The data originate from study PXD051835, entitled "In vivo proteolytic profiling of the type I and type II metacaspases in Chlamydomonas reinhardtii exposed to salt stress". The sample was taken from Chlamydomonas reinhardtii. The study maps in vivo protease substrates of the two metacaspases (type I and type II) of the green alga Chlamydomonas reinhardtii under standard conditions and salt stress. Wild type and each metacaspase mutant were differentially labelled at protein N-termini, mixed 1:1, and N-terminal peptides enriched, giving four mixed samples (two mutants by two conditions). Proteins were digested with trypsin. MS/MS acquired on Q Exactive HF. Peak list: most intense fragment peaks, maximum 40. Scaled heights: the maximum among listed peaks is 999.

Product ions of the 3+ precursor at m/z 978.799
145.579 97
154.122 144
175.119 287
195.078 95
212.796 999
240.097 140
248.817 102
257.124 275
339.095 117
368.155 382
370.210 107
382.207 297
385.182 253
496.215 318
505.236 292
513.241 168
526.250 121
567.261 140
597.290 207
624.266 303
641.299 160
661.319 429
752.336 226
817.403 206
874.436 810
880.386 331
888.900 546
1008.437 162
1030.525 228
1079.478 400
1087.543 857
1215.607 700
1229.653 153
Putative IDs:
  [-17.0265]-QQQQQQQQAGAAGAGANAGAGGVGGVGVSAGDR [0.99]
Chemical formula: C116H188N44O46 | Calculated monoisotopic mass: 2933.3724 Da | Intensity explained: 68% | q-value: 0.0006 | Precursor neutral mass: 2933.375 Da | Residues the ladder does not order: Q1-Q2, G10-A18, G19-A20, G22-V23, G25-V26, G27-V28, S29-G31
Peak assignments: 175.119 y1, 145.579 y2^2+, 505.236 y5, 661.319 y7, 817.403 y9, 874.436 y10, 1030.525 y12, 1087.543 y13, 1215.607 y15, 240.097 b2, 368.155 b3, 496.215 b4, 624.266 b5, 752.336 b6, 880.386 b7, 1008.437 b8, 1079.478 b9, 257.124 internal-QQ, 385.182 internal-QQQ, 513.241 internal-QQQQ